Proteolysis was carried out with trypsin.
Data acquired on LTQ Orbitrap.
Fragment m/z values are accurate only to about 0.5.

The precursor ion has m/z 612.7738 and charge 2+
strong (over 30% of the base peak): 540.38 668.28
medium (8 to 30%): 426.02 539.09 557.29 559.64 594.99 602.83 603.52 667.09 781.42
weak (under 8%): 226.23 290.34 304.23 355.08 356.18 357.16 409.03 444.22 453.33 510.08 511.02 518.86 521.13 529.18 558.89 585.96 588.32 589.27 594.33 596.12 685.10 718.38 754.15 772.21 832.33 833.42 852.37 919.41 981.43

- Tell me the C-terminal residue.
  Arginine, symbol R.

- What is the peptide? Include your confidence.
  ENEAIGASYDR
Estimated probability: 99%

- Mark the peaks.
  y6+ 668.28; y4+ 540.38; b4-H2O+ 426.02; b5-H2O+ or y10-H2O++ 539.09; y7+ 781.42; prec-H2O++ 603.52; b5+ 557.29; y8+ 852.37; b3-H2O+ 355.08; y5-NH3+ 594.33; y3+ 453.33; y9+ 981.43; b4+ 444.22; b2-H2O+ 226.23; y2+ 290.34

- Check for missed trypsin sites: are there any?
  Zero missed sites.

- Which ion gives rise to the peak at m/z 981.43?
  The signal at m/z 981.43 corresponds to y9+, namely the last 9 residues (EAIGASYDR), charge 1+.